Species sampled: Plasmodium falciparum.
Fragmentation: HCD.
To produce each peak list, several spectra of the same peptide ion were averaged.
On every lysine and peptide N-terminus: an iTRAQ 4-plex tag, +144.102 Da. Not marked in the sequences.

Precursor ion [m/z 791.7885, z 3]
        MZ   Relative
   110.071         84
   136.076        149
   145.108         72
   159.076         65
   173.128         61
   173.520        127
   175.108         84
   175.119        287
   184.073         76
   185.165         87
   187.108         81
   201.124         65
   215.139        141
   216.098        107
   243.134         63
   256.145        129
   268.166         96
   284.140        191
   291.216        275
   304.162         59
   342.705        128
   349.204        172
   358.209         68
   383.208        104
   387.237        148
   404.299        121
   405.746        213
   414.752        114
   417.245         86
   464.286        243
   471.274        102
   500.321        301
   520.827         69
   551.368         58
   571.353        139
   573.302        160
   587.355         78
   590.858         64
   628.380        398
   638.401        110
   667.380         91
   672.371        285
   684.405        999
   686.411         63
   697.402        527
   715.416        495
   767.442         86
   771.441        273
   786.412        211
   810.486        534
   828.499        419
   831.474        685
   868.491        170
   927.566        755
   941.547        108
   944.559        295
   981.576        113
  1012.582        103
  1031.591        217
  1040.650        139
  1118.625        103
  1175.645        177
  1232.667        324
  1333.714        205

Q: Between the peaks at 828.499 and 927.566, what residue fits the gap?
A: The gap comes to 99.067. The residue that fits is valine (V), residue mass 99.068.

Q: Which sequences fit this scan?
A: ELLQSIVITGGSSLFPGLIER
ID confidence: high
Also possible: nothing close

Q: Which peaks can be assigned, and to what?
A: y6 = 684.405, b7 = 927.566, y7 = 831.474, b6-18 = 810.486, b5-18 = 697.402, b5 = 715.416, b6 = 828.499, b4 = 628.380, y12 = 1232.667, b3 = 500.321, y8 = 944.559, y1 = 175.119, y9 = 1031.591, y13 = 1333.714, y11 = 1175.645, b2 = 387.237, int. IT = 215.139, b8 = 1040.650, y6^2+ = 342.705, int. QS = 216.098, y10 = 1118.625, int. PGL = 268.166, y3 = 417.245, y5 = 587.355, cleaved tag = 145.108, int. LFP = 358.209, int. SI = 201.124, int. TG = 159.076, int. IE = 243.134, int. SI-28 = 173.128, y2 = 304.162

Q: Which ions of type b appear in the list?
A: b2, b3, b4, b5, b6, b7 and b8.

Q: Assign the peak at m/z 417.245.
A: You are looking at y3 at m/z 417.245, which corresponds to the last 3 residues (IER), charge 1+.

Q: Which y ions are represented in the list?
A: y1, y2, y3, y5, y6, y7, y8, y9, y10, y11, y12 and y13.